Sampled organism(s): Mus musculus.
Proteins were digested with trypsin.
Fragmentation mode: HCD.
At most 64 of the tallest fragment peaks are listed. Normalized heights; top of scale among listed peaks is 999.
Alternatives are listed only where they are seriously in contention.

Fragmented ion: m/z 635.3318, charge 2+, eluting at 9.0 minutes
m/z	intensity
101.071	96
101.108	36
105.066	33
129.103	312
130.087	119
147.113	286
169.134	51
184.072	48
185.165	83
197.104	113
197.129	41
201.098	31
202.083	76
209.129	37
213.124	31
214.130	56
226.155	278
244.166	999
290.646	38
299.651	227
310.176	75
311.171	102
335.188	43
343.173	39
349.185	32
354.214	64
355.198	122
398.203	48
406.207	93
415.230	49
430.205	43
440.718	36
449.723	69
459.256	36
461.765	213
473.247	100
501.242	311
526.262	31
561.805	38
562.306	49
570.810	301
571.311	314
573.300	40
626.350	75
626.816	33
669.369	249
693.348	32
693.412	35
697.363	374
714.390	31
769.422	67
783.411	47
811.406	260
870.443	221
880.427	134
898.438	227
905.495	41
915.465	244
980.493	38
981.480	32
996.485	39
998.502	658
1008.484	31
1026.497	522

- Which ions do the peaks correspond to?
  147.113 [y1], 244.166 [y2], 459.256 [y4], 573.300 [y5], 769.422 [y7], 214.130 [b2], 343.173 [b3], 430.205 [b4], 501.242 [b5], 299.651 [b6²⁺], 697.363 [b7], 349.185 [b7²⁺], 811.406 [b8], 406.207 [b8²⁺], 898.438 [b9], 449.723 [b9²⁺], 1026.497 [b10], 129.103 [y1-H2O], 130.087 [y1-NH3], 226.155 [y2-H2O], 354.214 [y3-H2O], 355.198 [y3-NH3], 197.104 [b2-NH3], 290.646 [b6-H2O²⁺], 880.427 [b9-H2O], 440.718 [b9-H2O²⁺], 1008.484 [b10-H2O], 473.247 [a5], 669.369 [a7], 783.411 [a8], 870.443 [a9], 998.502 [a10], 626.816 [parent-NH3²⁺], 169.134 [PV-CO internal], 184.072 [NS-H2O internal], 197.129 [PV internal], 202.083 [NS internal], 311.171 [PVN internal], 398.203 [PVNS internal], 526.262 [PVNSQ internal], 101.071 [imm(Q)], 101.108 [imm(K)]

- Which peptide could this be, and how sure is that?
  GRESAPVNSQPK (very high, 99%)

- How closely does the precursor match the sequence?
  Calculation gives m/z 635.3309, hence an error of +1.4 ppm.

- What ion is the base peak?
  m/z 244.166 is identified as y2, representing the last 2 residues (PK), charge 1+.